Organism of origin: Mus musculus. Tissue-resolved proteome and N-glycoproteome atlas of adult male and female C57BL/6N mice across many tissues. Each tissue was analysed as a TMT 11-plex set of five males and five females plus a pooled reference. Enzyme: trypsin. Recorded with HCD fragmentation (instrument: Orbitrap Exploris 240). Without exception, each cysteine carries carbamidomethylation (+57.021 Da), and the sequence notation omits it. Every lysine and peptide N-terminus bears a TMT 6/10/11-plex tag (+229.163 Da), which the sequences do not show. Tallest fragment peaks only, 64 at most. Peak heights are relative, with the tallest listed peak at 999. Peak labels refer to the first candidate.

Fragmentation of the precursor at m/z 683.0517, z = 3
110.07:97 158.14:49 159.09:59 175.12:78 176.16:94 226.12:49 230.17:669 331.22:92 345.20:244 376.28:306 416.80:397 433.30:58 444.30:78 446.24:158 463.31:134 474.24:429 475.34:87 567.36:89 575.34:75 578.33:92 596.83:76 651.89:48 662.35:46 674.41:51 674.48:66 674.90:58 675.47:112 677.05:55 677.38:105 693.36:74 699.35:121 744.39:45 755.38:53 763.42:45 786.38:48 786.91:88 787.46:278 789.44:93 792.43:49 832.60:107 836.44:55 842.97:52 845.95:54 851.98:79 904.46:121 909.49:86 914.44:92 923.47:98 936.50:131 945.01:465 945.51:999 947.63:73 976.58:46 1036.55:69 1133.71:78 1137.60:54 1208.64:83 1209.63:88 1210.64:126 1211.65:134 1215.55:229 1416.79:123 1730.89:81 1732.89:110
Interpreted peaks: immonium W at 159.09, cleaved tag at 230.17, b1+ at 345.20, y1+ at 376.28, y3++ at 416.80, a2+ at 446.24, b2+ at 474.24, y2+ at 475.34, y5++ at 567.36, y7++ at 674.90, precursor-H2O+++ at 677.05, precursor-NH3+++ at 677.38, b4+ at 699.35, b5+ at 786.38, b9++ at 786.91, y9++ at 787.46, y3+ at 832.60, b10++ at 836.44, y10-H2O++ at 842.97, y10++ at 851.98, b6+ at 914.44, y4+ at 947.63, y5+ at 1133.71, b8+ at 1215.55
Best candidate: DEPQSQWDKVK (near certain)
Mods: only the fixed ones | Matched intensity: 47% | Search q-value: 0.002 | Observed mass: 2046.133 Da | Order not fixed by the main ion series: P3-Q4